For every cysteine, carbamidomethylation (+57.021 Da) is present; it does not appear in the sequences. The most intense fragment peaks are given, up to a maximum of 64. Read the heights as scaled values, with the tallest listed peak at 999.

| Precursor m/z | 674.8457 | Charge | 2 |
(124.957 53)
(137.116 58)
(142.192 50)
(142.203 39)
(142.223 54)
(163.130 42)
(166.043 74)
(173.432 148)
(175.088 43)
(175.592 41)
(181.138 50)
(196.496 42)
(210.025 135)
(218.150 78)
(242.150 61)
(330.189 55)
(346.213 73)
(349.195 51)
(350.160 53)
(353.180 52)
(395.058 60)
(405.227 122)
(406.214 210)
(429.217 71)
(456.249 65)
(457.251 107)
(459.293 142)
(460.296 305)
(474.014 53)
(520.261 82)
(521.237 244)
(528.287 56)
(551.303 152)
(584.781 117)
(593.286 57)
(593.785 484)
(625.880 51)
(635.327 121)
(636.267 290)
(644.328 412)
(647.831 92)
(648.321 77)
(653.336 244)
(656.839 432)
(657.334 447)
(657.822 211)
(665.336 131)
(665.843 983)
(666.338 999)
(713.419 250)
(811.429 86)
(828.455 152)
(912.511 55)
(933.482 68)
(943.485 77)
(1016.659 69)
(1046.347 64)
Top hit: R(+6)GADDDR(+6)PSWR(+6)
Posterior probability: 99%
PTMs: a heavy SILAC label on R1, a heavy SILAC label on R7 and a heavy SILAC label on R11
Calculated mass: 1347.6778 Da
Mass error: -0.7 ppm
Taxon: Homo sapiens
Observed mass: 1347.677 Da
Stretches of unproven order: G2-D4, P8-W10
Peak annotations:
mz,ion
181.138,y1
551.303,y4
713.419,y5
828.455,y6
943.485,y7
593.785,y10^2
406.214,b4
521.237,b5
636.267,b6
584.781,b10^2
163.130,y1-H2O
811.429,y6-NH3
665.843,precursor-H2O^2
666.338,precursor-NH3^2

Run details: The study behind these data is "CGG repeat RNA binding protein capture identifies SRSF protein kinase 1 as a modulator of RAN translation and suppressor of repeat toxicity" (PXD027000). The sample originates from Homo sapiens. Sample conditions: strain: HEK293T; material: cells; extract: FLAG pull-down of PP7-tagged RNA. Peptides were generated by digestion with trypsin. Acquisition: HCD on Orbitrap Fusion.